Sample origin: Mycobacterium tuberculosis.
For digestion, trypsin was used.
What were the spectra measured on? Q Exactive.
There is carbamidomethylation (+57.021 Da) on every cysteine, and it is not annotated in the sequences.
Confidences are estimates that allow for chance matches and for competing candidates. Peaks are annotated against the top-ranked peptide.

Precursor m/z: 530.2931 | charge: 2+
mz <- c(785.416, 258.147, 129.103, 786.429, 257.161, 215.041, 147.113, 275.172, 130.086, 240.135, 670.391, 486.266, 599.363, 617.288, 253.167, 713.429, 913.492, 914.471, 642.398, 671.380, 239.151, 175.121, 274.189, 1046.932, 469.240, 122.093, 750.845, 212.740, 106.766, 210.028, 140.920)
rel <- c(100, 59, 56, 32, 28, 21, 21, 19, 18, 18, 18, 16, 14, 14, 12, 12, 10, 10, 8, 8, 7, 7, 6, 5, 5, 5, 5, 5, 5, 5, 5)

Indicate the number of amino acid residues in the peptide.
9 amino acid residues.

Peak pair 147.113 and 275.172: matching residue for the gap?
Delta = 128.059; match: glutamine (Q) (residue mass 128.059).

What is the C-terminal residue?
Lysine, K.

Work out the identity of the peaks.
m/z 129.103: y1-H2O
m/z 130.086: y1-NH3
m/z 147.113: y1
m/z 253.167: b2-NH3
m/z 257.161: y2-H2O
m/z 258.147: y2-NH3
m/z 275.172: y2
m/z 469.240: b4-NH3
m/z 486.266: b4
m/z 599.363: b5
m/z 642.398: a6
m/z 670.391: b6
m/z 785.416: b7

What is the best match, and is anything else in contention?
LRSELADQK
Estimated confidence: firm, 99%